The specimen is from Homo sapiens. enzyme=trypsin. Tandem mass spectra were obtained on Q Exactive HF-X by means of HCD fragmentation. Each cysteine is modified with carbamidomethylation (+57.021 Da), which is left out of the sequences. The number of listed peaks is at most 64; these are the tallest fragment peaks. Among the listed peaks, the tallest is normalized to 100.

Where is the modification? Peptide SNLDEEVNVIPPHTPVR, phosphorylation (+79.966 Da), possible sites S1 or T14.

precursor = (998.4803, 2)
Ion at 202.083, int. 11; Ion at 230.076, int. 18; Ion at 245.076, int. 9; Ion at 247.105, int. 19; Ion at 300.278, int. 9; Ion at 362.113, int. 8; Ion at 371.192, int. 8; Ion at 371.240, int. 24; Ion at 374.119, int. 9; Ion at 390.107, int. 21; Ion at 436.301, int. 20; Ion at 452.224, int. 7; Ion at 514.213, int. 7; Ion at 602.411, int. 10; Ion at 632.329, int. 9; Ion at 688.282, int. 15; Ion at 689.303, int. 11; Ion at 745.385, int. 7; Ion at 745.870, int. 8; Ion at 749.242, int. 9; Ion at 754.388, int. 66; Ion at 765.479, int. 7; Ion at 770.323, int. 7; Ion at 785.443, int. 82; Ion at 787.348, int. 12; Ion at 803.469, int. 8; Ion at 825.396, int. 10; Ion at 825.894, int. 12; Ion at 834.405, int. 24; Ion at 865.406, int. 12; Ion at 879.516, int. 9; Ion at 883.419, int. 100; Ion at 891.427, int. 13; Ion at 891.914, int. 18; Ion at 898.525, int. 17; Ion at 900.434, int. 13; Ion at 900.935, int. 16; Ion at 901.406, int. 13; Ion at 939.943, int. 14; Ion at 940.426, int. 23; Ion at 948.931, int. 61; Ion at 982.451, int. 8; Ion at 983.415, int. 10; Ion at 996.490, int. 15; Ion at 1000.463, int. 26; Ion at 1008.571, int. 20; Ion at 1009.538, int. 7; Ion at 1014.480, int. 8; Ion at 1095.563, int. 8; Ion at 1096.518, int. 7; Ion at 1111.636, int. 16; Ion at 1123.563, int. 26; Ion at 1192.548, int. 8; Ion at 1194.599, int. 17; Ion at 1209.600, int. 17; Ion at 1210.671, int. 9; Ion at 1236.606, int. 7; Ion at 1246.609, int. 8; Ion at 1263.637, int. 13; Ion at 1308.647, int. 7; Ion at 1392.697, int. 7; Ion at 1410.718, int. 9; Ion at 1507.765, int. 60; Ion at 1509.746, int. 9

SNLDEEVNVIPPHT(+79.97)PVR, with T14 as the site. On the basis of y_7 at 883.419, b_9 at 1000.463 and y_10 at 1209.600, the site that fits is T14, not S1.

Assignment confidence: 0.99
Fragment ions:
b_2: 202.083
y_3: 371.240
int. DEE: 374.119
b_6: 688.282
y_5: 689.303
b_7-NH3: 770.323
y_7-H3PO4: 785.443
b_7: 787.348
y_7-H2O: 865.406
y_7: 883.419
y_8-H3PO4: 898.525
b_8: 901.406
b_9-H2O: 982.451
b_9-NH3: 983.415
y_8: 996.490
b_9: 1000.463
y_9: 1095.563
b_10-NH3: 1096.518
y_10-H3PO4: 1111.636
y_10: 1209.600